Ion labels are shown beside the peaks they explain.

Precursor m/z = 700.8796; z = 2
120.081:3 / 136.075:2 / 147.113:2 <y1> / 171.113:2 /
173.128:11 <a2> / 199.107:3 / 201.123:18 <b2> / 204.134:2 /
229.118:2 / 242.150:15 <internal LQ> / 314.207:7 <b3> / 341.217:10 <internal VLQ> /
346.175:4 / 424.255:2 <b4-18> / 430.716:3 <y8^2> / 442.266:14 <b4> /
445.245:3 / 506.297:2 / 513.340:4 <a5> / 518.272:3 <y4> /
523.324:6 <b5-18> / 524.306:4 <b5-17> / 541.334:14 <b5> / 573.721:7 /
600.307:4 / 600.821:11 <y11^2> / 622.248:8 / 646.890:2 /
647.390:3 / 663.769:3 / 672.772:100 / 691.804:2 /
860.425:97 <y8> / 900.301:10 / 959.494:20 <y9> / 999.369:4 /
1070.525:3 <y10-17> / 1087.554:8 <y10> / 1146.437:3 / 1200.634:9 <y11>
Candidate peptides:
1. TVLQVPSSAGWQK 0.99
Monoisotopic mass: 1399.7460 Da
Intensity explained: 60%
Neutral mass: 1399.745 Da
Residues the ladder does not order: T1-V2, P6-A9, G10-Q12

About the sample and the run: Conditions of this sample: run type: standard. Precursors were fragmented using HCD. Source: synthetic peptides.